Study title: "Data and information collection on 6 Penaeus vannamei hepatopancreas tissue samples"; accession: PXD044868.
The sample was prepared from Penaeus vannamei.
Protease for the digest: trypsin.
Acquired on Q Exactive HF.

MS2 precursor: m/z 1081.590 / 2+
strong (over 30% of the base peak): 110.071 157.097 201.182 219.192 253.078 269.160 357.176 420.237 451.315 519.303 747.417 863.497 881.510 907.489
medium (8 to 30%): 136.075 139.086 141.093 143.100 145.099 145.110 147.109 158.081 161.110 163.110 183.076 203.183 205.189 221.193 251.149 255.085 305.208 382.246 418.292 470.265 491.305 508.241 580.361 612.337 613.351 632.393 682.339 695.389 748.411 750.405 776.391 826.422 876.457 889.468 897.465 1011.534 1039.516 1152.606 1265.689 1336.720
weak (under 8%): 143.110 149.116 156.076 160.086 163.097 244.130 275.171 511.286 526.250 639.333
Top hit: [+304.2054]-DVIDEYLIAMDEK[+304.2054] (0.90)
Elemental formula: C82[13C]14H156N20[15N]2O31S
Monoisotopic mass: 2161.1438 Da
Intensity explained: 29%
Cleavages seen: 12 of 12
Fragment annotation:
y1	451.315
y2	580.361
y3	695.389
y4	826.422
y5	897.465
b1	420.237
b2	519.303
b3	632.393
b4	747.417
b5	876.457
b6	1039.516
b7	1152.606
b8	1265.689
b9	1336.720
a2	491.305
imm(Y)	136.075